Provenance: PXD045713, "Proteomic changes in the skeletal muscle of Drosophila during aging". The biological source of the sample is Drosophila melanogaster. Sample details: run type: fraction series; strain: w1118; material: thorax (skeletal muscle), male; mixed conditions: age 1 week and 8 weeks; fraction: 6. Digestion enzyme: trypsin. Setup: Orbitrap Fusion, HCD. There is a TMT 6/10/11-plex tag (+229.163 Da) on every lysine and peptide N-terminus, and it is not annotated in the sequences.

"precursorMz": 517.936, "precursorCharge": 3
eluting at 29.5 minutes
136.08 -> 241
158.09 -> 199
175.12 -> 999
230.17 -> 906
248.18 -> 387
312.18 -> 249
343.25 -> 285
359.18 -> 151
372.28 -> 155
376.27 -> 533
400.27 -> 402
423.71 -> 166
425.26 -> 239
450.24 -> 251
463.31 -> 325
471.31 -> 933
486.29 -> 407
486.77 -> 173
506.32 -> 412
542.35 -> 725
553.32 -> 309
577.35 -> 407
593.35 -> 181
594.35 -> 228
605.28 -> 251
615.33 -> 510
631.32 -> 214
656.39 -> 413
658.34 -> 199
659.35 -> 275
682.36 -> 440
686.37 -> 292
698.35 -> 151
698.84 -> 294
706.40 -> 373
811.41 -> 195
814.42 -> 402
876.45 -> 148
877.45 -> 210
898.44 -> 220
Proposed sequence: IYAEEQERER
Assignment confidence: confident, 99%
Molecular formula: C63[13C]4H107N18[15N]O23 | Intensity explained: 32% | Cleavages seen: 6 of 9 | Protein: Glutactin (Glt, P33438) | Location: 882-891 | Protein's organism: Drosophila melanogaster
Labelled peaks: 136.08 = Imm-Y, 158.09 = y(1)-NH3, 175.12 = y(1), 230.17 = cleaved tag, 343.25 = b(1), 359.18 = y(5)(2+), 423.71 = y(6)(2+), 506.32 = b(2), 577.35 = b(3), 605.28 = y(9)(2+), 706.40 = b(4)